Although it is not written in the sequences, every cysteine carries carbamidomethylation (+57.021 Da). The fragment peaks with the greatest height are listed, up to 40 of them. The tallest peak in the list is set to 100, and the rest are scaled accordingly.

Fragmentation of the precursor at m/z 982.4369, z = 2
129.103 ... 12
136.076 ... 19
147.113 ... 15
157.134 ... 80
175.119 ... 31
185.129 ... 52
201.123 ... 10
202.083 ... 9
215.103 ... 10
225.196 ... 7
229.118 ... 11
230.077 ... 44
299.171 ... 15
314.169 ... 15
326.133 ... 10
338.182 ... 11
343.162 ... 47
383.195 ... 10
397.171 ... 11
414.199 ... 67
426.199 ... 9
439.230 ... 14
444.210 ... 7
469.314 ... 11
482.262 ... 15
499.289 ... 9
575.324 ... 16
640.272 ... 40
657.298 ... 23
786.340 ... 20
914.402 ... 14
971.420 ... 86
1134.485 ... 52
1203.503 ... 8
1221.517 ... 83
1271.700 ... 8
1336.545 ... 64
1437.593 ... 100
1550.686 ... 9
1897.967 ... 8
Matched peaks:
175.119  y1
338.182  y2
439.230  y3
657.298  y4
786.340  y5
914.402  y6
971.420  y7
1134.485  y8
1221.517  y9
1336.545  y10
1437.593  y11
1550.686  y12
185.129  b2
299.171  b3
414.199  b4
640.272  y4-NH3
1203.503  y9-H2O
397.171  b4-NH3
157.134  a2
201.123  internal DL-CO
202.083  internal ND-CO
229.118  internal DL
230.077  internal ND
343.162  internal IND
444.210  internal NDLT
136.076  Imm-Y
Rank 1: AINDLTDSYGQEW[Dioxidation]TYR
P(correct): 90%
Alternatives: nothing close
Chemical formula: C85H122N22O32 | Calculated monoisotopic mass: 1962.8595 Da | Precursor error: -0.2 ppm | Intensity explained: 86% | Stretches of unproven order: A1-I2

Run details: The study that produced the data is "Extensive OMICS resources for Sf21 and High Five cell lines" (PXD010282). The study's record names Spodoptera frugiperda and Trichoplusia ni. Recorded for this sample: strain: Sf21; material: cells; extract: tryptic peptides, high pH reversed-phase prefractionated; method: MaxQuant Andromeda peak list, HCD FTMS. For digestion, trypsin was used. Charge deconvolution was applied to those fragments whose charge was readable.